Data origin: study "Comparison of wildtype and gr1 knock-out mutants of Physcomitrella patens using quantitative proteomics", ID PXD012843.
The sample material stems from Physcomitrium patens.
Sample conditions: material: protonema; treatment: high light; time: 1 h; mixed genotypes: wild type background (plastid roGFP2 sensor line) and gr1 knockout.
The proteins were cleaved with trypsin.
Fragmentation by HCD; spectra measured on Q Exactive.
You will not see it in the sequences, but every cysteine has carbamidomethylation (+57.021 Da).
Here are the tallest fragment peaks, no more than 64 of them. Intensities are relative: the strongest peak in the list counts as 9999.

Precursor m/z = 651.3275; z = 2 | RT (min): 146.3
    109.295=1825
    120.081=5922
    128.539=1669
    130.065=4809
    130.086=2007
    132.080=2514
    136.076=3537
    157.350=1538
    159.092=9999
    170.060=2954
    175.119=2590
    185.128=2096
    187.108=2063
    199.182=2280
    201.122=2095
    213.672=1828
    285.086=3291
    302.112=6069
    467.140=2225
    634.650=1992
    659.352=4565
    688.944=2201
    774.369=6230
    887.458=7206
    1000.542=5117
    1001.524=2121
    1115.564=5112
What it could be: {"WDLLDNEQLR": "99%"}
Theoretical neutral mass: 1300.6412 Da
Error: -0.6 ppm
Matched intensity: 49%
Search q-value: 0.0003
Taxon: Physcomitrium patens
Order taken from the database: N6-L9
Labelled peaks:
y1+ 175.119
y5+ 659.352
y6+ 774.369
y7+ 887.458
y8+ 1000.542
y9+ 1115.564
b2+ 302.112
Imm-W 159.092